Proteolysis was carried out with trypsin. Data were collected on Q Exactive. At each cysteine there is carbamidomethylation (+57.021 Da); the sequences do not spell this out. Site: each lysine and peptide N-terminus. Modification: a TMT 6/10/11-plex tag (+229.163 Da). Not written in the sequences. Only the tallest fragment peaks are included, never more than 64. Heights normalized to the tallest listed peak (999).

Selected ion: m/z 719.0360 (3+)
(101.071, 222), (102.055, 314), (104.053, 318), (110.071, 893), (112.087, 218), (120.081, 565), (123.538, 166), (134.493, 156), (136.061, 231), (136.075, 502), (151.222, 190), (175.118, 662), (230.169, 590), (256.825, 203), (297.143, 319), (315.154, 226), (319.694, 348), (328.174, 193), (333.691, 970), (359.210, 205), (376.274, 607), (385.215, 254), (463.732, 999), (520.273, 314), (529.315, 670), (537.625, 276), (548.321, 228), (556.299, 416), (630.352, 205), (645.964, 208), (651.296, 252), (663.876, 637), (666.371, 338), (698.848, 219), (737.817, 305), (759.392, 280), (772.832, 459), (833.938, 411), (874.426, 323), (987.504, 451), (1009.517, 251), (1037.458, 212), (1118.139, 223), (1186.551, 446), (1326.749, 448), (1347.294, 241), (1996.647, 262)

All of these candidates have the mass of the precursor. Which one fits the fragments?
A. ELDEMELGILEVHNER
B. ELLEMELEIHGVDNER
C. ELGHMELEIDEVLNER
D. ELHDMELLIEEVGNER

Option: C; peptide: ELGHMELEIDEVLNER.

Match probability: 99%
Ion assignments: 102.055 imm(E), 104.053 imm(M), 110.071 imm(H), 112.087 imm(R-NH3), 175.118 y1, 230.169 tag ion, 333.691 b4++, 359.210 b1, 463.732 b6++, 520.273 b7++, 529.315 b3, 630.352 y5, 666.371 b4, 698.848 b10++, 759.392 y6, 874.426 y7, 987.504 y8